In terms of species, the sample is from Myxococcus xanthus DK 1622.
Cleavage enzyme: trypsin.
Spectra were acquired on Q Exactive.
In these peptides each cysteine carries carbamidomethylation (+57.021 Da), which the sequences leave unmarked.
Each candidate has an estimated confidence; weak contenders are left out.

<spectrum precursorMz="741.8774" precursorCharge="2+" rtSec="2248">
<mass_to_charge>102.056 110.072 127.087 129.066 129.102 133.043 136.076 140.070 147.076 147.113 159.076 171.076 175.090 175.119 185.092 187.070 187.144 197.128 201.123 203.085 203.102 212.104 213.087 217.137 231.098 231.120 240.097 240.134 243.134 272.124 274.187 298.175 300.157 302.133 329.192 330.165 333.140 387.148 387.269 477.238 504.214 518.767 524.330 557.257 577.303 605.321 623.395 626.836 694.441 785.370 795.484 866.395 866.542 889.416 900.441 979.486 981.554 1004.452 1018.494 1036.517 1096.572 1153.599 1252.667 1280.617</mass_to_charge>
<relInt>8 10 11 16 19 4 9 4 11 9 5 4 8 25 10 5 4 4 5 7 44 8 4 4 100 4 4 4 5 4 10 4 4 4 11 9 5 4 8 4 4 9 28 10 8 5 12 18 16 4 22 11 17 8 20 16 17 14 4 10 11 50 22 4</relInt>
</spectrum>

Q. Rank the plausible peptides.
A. TEVGDDATAVHLVR (prob. 0.90)

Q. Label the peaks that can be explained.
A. Imm-E = 102.056; Imm-H = 110.072; DA-CO internal = 159.076; y1 = 175.119; DA internal = 187.070; a2 = 203.102; b2-H2O = 213.087; b2 = 231.098; VGD internal = 272.124; y2 = 274.187; b3 = 330.165; y3 = 387.269; y4 = 524.330; y11²⁺ = 577.303; y5 = 623.395; y12²⁺ = 626.836; y6 = 694.441; y7 = 795.484; y9 = 981.554; y10 = 1096.572; y11 = 1153.599; y12 = 1252.667

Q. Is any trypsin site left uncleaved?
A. Zero missed sites.

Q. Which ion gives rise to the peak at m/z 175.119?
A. That peak, m/z 175.119, is y1: the last residue (R), charge 1+.